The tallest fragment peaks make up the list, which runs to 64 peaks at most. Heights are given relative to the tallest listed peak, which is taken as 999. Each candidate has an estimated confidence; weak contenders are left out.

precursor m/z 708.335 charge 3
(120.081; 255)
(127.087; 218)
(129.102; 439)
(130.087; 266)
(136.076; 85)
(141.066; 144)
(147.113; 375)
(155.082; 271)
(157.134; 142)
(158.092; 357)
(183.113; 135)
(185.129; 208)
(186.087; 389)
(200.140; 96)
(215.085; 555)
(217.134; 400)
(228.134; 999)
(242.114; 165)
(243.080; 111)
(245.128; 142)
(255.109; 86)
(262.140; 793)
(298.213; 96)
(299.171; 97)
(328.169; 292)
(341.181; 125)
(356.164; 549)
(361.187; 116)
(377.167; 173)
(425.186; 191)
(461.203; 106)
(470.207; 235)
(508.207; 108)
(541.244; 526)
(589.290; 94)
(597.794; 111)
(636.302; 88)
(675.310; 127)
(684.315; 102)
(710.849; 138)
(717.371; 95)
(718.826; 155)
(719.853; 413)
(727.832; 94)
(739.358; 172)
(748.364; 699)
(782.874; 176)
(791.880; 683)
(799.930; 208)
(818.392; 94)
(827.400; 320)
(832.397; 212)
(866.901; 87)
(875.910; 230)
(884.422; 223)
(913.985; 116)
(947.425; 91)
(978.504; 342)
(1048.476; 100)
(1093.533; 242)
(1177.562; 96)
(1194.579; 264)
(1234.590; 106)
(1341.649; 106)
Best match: C(pyrocam)VINASGPFTDSVRKMDDK
Confidence in the match: moderate
Precursor neutral mass: 2121.983 Da
Annotation: 147.113 (y1), 262.140 (y2), 377.167 (y3), 508.207 (y4), 636.302 (y5), 978.504 (y8), 1093.533 (y9), 1194.579 (y10), 597.794 (y10^2), 1341.649 (y11), 719.853 (y12^2), 748.364 (y13^2), 791.880 (y14^2), 827.400 (y15^2), 884.422 (y16^2), 243.080 (b2), 356.164 (b3), 470.207 (b4), 541.244 (b5), 129.102 (y1-18), 130.087 (y1-17), 1177.562 (y10-17), 710.849 (y12-18^2), 739.358 (y13-18^2), 782.874 (y14-18^2), 818.392 (y15-18^2), 875.910 (y16-17^2), 215.085 (a2), 328.169 (a3), 127.087 (internal GP-28), 155.082 (internal GP), 158.092 (internal NA-28), 186.087 (internal NA), 200.140 (internal IN-28), 217.134 (internal PF-28), 228.134 (internal IN), 242.114 (internal SGP), 245.128 (internal PF), 299.171 (internal INA), 461.203 (internal PFTD), 120.081 (F immonium)

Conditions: The sample was obtained from Mus musculus. Sample details: fraction: SAX fraction pH 11. The protein sample was treated with trypsin for digestion. Fragmentation used: HCD.